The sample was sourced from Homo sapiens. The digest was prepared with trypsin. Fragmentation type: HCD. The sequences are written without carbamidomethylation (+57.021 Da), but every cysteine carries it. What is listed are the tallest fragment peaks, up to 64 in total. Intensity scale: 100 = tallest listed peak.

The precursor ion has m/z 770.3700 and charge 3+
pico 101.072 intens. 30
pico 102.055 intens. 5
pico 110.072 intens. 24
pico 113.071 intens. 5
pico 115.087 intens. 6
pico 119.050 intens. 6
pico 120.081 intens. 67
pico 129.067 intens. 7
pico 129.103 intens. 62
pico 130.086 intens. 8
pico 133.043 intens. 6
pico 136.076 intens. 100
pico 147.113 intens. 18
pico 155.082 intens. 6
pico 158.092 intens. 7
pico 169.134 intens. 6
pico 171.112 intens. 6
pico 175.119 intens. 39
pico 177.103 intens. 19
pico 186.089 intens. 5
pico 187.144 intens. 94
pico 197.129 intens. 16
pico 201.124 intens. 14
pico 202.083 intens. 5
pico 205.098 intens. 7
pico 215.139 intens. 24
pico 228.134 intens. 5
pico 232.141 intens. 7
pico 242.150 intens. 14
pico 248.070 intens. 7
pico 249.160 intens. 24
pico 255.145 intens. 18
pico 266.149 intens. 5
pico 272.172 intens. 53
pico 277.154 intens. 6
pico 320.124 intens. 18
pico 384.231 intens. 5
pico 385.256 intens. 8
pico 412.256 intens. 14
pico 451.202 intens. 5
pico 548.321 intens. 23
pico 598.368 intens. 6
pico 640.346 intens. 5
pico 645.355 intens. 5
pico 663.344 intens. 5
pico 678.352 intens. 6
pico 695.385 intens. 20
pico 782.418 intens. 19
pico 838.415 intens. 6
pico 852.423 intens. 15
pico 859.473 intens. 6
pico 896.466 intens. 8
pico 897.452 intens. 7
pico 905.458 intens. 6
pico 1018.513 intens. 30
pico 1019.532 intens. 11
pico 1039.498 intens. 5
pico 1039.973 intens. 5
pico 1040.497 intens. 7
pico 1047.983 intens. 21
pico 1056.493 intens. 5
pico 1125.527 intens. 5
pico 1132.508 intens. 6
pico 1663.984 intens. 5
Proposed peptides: {"TIINRFCYGQCNSFYIPR": "65%", "TILNRFCYGQCNSFYIPR": "35%"}
Neutral mass: 2308.088 Da
Peak identities under the best match:
| m/z | ion |
|---|---|
| 175.119 | y1+ +R |
| 272.172 | y2+ +P |
| 385.256 | y3+ +I |
| 548.321 | y4+ +Y |
| 695.385 | y5+ +F |
| 782.418 | y6+ +S |
| 896.466 | y7+ +N |
| 1056.493 | y8+ +C |
| 1047.983 | y16++ |
| 215.139 | b2+ +TI |
| 598.368 | b5+ +INR |
| 905.458 | b7+ +FC |
| 158.092 | y1-NH3+ |
| 255.145 | y2-NH3+ |
| 266.149 | y4-NH3++ |
| 197.129 | b2-H2O+ |
| 187.144 | a2+ |
| 186.089 | int. GQ |
| 202.083 | int. NS |
| 228.134 | int. IN |
| 249.160 | int. YI-CO |
| 277.154 | int. YI |
| 101.072 | immonium Q |
| 120.081 | immonium F |
| 133.043 | immonium C(cam) |
| 136.076 | immonium Y |